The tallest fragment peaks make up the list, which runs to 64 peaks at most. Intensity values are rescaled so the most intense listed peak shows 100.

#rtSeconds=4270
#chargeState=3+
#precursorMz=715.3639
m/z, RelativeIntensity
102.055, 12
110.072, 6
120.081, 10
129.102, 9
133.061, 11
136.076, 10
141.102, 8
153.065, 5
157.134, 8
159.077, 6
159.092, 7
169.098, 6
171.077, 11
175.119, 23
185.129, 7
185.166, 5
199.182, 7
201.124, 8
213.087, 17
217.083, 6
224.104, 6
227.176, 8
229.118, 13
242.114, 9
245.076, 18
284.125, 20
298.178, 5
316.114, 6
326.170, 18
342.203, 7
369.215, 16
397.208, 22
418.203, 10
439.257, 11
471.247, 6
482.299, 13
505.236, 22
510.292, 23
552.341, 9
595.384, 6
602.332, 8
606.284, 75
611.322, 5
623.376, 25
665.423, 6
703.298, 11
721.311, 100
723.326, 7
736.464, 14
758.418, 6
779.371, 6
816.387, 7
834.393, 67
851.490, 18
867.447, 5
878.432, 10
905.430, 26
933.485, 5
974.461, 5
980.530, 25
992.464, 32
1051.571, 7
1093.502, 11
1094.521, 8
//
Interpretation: APDIILLDEATSALDTSNER
Conf.: firm
Intensity explained: 83%; Backbone bonds with an ion: 17 of 19
Assigned peaks: 102.055 imm E | 141.102 a2 | 157.134 internal-AL-CO | 159.077 internal-SA | 169.098 b2 | 175.119 y1 | 185.129 internal-AL | 199.182 internal-II-CO | 201.124 internal-DI-CO | 213.087 internal-PD | 217.083 internal-DT | 227.176 internal-II | 229.118 internal-DI | 245.076 internal-DE | 284.125 b3 | 316.114 internal-DEA | 326.170 internal-PDI | 342.203 internal-DII | 369.215 a4 | 397.208 b4 | 418.203 y3 | 439.257 internal-PDII | 471.247 internal-LLDE | 482.299 a5 | 505.236 y4 | 510.292 b5 | 552.341 internal-PDIIL | 595.384 a6 | 606.284 y5 | 623.376 b6 | 665.423 internal-PDIILL | 703.298 y6-H2O | 721.311 y6 | 736.464 b7 | 816.387 y7-H2O | 834.393 y7 | 851.490 b8 | 905.430 y8 | 974.461 y9-H2O | 980.530 b9 | 992.464 y9 | 1051.571 b10 | 1093.502 y10

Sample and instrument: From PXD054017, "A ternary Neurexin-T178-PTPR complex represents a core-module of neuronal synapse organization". Species listed for the study: Mus musculus and Rattus norvegicus. Sample details: genotype: T178B knockdown (shRNA); treatment: affinity purification with anti-PTPRS; method: Q Exactive HF-X, HCD top25. The peptides result from digestion with trypsin.